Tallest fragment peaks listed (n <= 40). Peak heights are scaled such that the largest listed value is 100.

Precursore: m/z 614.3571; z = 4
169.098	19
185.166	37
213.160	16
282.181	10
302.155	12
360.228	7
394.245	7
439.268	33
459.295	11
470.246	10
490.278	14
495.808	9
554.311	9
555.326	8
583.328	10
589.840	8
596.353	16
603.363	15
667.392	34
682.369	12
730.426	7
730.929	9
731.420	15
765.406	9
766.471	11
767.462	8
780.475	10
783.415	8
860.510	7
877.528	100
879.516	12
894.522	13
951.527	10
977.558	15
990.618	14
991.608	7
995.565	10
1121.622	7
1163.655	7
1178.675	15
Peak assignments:
m/z 459.295: y4
m/z 596.353: y5
m/z 780.475: y7
m/z 877.528: y8
m/z 439.268: y8 2+
m/z 990.618: y9
m/z 495.808: y9 2+
m/z 1178.675: y11
m/z 589.840: y11 2+
m/z 730.426: y14 2+
m/z 1121.622: y21 2+
m/z 213.160: b2
m/z 360.228: b3
m/z 667.392: b6
m/z 766.471: b7
m/z 894.522: b8
m/z 995.565: b9
m/z 1163.655: b11
m/z 860.510: y8-NH3
m/z 977.558: b9-H2O
m/z 185.166: a2
m/z 169.098: int PA
m/z 282.181: int PAL
m/z 302.155: int LGM
m/z 470.246: int PALGM
m/z 490.278: int PLAHA
m/z 583.328: int PALGML
m/z 603.363: int PLAHAL
m/z 730.929: y14 2+ iso1
Best match: VLFIHGVQTPALGMLPLAHALQK
Assignment confidence: 99%
Alternative assignments: none
Mods: none
Formula: C115H188N30O27S
Mass error: +0.5 ppm
Bonds covered: 13 of 22
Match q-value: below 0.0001
Measured neutral mass: 2453.399 Da

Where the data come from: Organism(s): Fusarium graminearum. Sample details: extract: stress granule-enriched fraction. Digested with trypsin. Instrument of acquisition: Q Exactive.